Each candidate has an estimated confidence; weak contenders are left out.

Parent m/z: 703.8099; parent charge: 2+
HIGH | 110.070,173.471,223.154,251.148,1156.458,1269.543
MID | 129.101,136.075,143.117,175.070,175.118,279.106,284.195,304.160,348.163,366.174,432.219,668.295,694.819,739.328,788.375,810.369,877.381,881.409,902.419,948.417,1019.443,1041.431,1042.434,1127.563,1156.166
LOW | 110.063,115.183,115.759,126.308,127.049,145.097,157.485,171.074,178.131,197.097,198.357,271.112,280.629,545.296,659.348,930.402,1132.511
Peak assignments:
1156.458: y10
223.154: a2
110.070: immonium H
251.148: b2
1269.543: y11
810.369: y7
1042.434: y9 isotope
1041.431: y9
175.118: y1
881.409: y8
348.163: b3-H2O
668.295: y5
366.174: b3
136.075: immonium Y
304.160: y2
Leading candidate: HIDC[Carbamidomethyl]AAAYSNER - firm, 99%
Formula: C57H87N19O21S; Intensity explained: 62%; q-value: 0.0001; Measured neutral mass: 1405.605 Da; Order not shown by the fragments: Y8-N10

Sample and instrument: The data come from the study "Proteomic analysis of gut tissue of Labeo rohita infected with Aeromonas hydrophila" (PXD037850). The origin of the sample is Labeo rohita. Sample conditions: material: intestine tissue; treatment: vehicle (PBS injection); time: 48 hours post infection. Protein digestion was performed with trypsin. Spectra were acquired by HCD fragmentation; the instrument was Orbitrap Fusion.